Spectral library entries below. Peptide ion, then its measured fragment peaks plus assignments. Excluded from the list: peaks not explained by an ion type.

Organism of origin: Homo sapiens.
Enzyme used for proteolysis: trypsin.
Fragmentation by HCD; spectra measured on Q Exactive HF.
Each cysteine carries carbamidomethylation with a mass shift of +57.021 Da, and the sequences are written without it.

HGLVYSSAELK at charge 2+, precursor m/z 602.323
102.055 (23%) [Imm-E]
110.072 (100%) [Imm-H]
129.102 (73%) [y1-H2O]
130.086 (33%) [y1-NH3]
136.076 (43%) [Imm-Y]
147.113 (47%) [y1]
195.088 (44%) [b2]
260.197 (26%) [y2]
290.162 (15%) [b3-H2O]
308.173 (20%) [b3]
797.400 (19%) [y7]
896.474 (14%) [y8]
944.448 (22%) [b9]
1066.585 (24%) [y10]
Reliability: 99%

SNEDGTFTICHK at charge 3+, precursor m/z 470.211
102.055 (25%) [Imm-E]
110.072 (43%) [Imm-H]
120.081 (100%) [Imm-F]
129.102 (70%) [y1-H2O]
130.086 (18%) [y1-NH3]
147.113 (30%) [y1]
185.056 (10%) [b2-NH3]
202.082 (12%) [b2]
284.171 (10%) [y2]
403.202 (14%) [y6^2]
444.202 (14%) [y3]
557.286 (10%) [y4]
658.334 (19%) [y5]
805.402 (9%) [y6]
Reliability: 99%

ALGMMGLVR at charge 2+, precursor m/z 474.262
104.053 (10%) [Imm-M]
157.133 (74%) [a2]
175.119 (31%) [y1]
185.128 (22%) [b2]
242.150 (26%) [b3]
302.153 (5%) [internal LGM]
444.292 (25%) [y4]
575.332 (32%) [y5]
706.372 (8%) [y6]
763.395 (100%) [y7]
Reliability: 99%